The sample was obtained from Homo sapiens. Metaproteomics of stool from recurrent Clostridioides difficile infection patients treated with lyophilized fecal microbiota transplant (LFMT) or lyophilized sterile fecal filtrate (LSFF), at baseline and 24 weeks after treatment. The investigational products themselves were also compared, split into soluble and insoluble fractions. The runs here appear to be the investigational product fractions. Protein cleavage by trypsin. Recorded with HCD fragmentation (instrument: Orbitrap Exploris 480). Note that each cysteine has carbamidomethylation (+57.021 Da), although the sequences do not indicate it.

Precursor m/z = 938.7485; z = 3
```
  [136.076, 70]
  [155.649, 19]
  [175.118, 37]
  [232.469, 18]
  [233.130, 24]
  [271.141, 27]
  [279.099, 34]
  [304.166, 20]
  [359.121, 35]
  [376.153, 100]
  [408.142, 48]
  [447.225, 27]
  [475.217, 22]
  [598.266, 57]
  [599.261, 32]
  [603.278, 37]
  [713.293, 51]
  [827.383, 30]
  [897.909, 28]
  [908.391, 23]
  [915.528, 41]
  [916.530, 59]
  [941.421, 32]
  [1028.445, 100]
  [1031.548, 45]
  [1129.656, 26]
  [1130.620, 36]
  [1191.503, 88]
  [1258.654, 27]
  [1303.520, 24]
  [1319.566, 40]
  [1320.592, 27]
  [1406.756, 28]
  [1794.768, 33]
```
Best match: YDEMVAAQIPYDVQYSDIDYMER, near certain
PTMs: none
Precursor error: +1.3 ppm
Explained intensity: 57%
Bonds covered: 11 of 22
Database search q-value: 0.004
Measured neutral mass: 2813.224 Da
Peptide ends: one end was not made by the enzyme
Order taken from the database: Y1-D2, M4-Q8, I9-V13, D17-I18, Y20-M21
Annotated peaks: immonium Y (136.08); y1 (175.12); int. AAQ (271.14); b2 (279.10); y2 (304.17); int. PYD (376.15); b3 (408.14); y4 (598.27); int. PYDVQ (603.28); y5 (713.29); b8 (908.39); y7 (941.42); y8 (1028.45); y9 (1191.50); y10 (1319.57)